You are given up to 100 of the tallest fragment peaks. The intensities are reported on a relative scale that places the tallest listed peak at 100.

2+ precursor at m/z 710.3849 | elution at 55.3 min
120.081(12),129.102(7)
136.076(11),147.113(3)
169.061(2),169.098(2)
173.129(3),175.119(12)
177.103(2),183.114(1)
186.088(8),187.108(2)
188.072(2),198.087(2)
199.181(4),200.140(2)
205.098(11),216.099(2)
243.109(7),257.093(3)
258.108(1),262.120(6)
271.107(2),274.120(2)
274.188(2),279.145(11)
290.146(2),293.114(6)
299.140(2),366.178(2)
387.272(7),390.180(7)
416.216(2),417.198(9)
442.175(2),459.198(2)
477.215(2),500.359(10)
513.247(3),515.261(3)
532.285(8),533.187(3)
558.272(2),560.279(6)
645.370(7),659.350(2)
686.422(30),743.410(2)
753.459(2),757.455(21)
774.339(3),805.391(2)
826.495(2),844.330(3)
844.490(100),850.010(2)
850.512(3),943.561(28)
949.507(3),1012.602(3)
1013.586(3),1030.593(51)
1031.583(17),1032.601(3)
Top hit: FGGQSVSAGEILVR (99%)
PTMs: none | Chemical formula: C62H102N18O20 | Theoretical neutral mass: 1418.7518 Da | Explained intensity: 68% | Neutral mass: 1418.755 Da | Order taken from the database: F1-G2, G9-E10
Explained peaks: y1 175.119 | y2 274.188 | y3 387.272 | y4 500.359 | y6 686.422 | y7 757.455 | y8 844.490 | y9 943.561 | y10 1030.593 | b2 205.098 | b3 262.120 | b4 390.180 | b5 477.215 | b5-H2O 459.198 | b6-H2O 558.272 | b9-NH3 774.339 | a2 177.103 | internal-SV-H2O 169.098 | internal-GQ 186.088 | internal-SV 187.108 | internal-QS-H2O 198.087 | internal-QS 216.099 | internal-GGQ 243.109 | internal-AGE 258.108 | imm(F) 120.081

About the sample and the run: Proteins were digested with trypsin. The measurements used Q Exactive as the mass spectrometer and HCD for fragmentation.